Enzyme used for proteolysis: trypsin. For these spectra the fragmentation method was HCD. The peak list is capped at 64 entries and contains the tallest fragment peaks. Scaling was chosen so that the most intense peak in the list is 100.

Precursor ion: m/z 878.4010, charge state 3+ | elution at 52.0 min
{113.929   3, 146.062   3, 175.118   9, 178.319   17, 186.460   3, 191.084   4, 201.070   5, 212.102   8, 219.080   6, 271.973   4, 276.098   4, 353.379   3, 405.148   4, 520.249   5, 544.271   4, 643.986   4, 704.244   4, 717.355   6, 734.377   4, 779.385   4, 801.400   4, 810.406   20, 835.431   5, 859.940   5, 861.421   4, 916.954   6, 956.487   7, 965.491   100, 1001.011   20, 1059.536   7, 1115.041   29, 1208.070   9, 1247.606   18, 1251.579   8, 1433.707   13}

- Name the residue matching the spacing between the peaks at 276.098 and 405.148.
  The interval measures 129.050 and matches glutamate (E), residue mass 129.043.

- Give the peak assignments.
  175.118 (y1), 520.249 (y6), 734.377 (y8), 835.431 (y9), 1059.536 (y11), 1247.606 (y13), 1433.707 (y15), 717.355 (y15^2), 810.406 (y17^2), 859.940 (y18^2), 916.954 (y19^2), 965.491 (y20^2), 1001.011 (y21^2), 1115.041 (y22^2), 1208.070 (y24^2), 1251.579 (y25^2), 219.080 (b2), 276.098 (b3), 405.148 (b4), 704.244 (b6), 801.400 (y17-18^2), 956.487 (y20-18^2), 201.070 (b2-18), 191.084 (a2), 212.102 (internal-PN)

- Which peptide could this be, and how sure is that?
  {"MSGEC(nem)APNVSVSVSTSHTTISGGGSR": "confident"}

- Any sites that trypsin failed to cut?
  None were missed.